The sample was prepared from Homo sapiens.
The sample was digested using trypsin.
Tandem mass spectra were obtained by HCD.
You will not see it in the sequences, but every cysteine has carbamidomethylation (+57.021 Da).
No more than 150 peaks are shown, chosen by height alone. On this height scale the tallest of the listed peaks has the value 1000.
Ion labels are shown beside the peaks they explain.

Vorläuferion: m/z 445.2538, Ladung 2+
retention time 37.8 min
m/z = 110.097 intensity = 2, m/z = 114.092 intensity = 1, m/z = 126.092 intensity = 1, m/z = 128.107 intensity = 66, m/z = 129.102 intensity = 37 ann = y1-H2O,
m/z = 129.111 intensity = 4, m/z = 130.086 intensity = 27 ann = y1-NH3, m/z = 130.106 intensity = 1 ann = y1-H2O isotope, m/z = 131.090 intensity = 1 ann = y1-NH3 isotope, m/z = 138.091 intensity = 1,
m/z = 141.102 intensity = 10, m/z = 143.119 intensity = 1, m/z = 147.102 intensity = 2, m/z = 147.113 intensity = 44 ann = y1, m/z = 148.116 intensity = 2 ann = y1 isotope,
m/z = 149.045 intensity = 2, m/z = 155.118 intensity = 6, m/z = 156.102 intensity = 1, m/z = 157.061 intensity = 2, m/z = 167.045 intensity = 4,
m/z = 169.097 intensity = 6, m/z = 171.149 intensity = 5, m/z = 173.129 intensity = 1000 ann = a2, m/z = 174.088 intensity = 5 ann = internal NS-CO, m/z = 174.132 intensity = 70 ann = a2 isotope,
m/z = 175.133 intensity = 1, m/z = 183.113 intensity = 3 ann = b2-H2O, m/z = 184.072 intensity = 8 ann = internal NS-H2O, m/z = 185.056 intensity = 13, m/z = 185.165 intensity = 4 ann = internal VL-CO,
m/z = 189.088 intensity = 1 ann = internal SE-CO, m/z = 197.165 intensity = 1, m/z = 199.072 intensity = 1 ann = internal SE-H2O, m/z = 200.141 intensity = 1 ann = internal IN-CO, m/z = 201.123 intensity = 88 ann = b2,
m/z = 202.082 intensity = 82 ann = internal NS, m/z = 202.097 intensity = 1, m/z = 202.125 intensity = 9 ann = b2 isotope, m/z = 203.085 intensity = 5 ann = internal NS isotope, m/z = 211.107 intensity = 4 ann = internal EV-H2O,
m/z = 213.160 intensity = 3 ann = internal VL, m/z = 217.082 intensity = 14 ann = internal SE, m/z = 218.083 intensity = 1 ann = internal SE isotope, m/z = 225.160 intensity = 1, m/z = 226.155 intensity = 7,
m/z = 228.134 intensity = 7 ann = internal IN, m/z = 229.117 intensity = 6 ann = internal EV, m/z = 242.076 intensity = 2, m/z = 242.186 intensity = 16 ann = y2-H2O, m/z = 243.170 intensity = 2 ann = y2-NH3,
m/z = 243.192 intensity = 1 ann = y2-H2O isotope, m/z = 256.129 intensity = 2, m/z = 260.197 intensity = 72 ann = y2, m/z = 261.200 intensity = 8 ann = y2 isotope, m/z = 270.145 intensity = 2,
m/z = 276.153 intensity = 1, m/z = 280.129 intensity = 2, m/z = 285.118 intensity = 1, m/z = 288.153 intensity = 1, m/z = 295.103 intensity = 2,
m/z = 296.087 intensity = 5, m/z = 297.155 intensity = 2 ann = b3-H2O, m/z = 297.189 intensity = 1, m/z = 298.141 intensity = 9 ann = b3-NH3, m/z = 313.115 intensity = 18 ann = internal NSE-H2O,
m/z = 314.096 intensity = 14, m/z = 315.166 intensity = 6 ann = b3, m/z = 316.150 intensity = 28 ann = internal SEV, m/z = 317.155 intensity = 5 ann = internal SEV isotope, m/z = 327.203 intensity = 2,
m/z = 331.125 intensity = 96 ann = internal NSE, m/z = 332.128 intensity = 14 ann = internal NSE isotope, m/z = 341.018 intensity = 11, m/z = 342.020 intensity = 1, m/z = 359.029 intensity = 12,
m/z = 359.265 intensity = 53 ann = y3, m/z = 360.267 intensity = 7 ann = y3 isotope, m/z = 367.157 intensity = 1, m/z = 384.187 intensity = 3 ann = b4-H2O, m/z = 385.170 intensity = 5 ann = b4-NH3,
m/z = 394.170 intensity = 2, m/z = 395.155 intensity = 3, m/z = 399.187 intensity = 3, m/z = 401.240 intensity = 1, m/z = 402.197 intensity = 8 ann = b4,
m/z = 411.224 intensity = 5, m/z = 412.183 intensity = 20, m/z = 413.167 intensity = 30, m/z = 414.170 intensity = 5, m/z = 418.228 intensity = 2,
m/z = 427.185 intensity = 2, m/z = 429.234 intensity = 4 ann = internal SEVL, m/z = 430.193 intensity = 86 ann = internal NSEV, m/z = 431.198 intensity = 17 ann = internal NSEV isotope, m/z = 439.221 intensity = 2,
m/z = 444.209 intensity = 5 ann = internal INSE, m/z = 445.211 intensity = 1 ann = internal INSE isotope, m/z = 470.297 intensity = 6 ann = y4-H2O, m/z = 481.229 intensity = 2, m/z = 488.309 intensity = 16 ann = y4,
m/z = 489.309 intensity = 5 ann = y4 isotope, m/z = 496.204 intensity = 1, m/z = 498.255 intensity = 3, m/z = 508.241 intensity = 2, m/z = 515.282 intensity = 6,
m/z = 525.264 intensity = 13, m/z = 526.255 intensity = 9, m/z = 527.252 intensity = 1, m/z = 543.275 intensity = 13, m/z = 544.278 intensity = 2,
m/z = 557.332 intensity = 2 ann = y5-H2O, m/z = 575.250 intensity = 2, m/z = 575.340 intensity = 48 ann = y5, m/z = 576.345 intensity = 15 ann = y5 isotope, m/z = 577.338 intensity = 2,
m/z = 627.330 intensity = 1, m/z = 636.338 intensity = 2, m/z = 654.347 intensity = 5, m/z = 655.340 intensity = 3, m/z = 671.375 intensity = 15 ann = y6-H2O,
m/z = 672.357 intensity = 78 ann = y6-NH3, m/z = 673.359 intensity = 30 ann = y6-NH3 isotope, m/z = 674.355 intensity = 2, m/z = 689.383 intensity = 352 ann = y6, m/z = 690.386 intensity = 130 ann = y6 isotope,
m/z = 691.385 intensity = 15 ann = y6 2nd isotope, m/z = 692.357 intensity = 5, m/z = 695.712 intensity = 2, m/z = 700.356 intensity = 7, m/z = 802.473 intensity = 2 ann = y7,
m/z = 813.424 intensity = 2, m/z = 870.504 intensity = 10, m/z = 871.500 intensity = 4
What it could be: {"SINSEVLK": "confident"}
Elemental formula: C38H68N10O14
Calculated mass: 888.4916 Da
Error: +1.6 ppm
Matched intensity: 88%
Bonds covered: 7 of 7
Protein match: Probable helicase senataxin (SETX, Q7Z333)
Location: 2051-2058
Observed mass: 888.493 Da